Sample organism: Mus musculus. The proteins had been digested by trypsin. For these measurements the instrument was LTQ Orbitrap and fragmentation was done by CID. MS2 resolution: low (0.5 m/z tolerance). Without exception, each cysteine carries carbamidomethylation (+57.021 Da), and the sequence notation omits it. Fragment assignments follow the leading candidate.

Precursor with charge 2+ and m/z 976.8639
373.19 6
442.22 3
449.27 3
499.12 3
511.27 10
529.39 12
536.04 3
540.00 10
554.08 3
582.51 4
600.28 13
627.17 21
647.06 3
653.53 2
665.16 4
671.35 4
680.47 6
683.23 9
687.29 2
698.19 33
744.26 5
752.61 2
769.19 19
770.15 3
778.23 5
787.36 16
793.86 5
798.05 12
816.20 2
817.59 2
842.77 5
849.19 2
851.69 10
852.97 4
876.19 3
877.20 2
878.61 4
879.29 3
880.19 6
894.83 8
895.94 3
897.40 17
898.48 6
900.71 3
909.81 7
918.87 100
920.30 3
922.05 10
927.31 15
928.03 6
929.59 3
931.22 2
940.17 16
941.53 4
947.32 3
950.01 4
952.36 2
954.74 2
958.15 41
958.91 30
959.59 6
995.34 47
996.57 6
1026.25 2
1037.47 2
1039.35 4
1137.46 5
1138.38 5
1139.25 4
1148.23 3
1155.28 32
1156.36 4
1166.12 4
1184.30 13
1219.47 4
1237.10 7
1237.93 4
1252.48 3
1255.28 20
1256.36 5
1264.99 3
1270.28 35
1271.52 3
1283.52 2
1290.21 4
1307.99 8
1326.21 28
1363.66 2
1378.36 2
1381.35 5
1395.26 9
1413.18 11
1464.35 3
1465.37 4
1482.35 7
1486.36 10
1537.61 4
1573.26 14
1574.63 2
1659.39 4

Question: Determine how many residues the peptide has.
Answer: 17 amino acid residues.

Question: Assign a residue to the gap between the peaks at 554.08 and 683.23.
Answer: Measured gap 129.15 versus residue mass 129.04: a match to glutamate (E).

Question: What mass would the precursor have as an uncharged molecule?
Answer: That works out to 1951.713 Da: (m/z − 1.00728) × 2.

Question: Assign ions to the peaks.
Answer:
y3 373.19
y4 540.00
y5 627.17
y6 698.19
y7 769.19
y9 995.34
y10 1155.28
y11 1270.28
y13 1486.36
y14 1573.26
y14++ 787.36
y15++ 851.69
b5 554.08
b6 683.23
b7 798.05
b8 958.15
b10 1184.30
b11 1255.28
b12 1326.21
b13 1413.18
y4-H3PO4 442.22
y6-H3PO4 600.28
y7-H3PO4 671.35
y8-H2O 880.19
y9-H3PO4 897.40
y12-H2O 1381.35
b5-H2O 536.04
b6-H2O 665.16
b8-H2O 940.17
b13-H2O 1395.26
b14-H3PO4 1482.35
b15-H2O 1659.39
y10-H3PO4++ or y5-H3PO4 529.39
y9-H3PO4 isotope 898.48
y10 isotope 1156.36
b11 isotope 1256.36

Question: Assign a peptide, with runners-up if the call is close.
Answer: SYESSEDCPEAASS[Phospho]PTR
Est. probability: 95%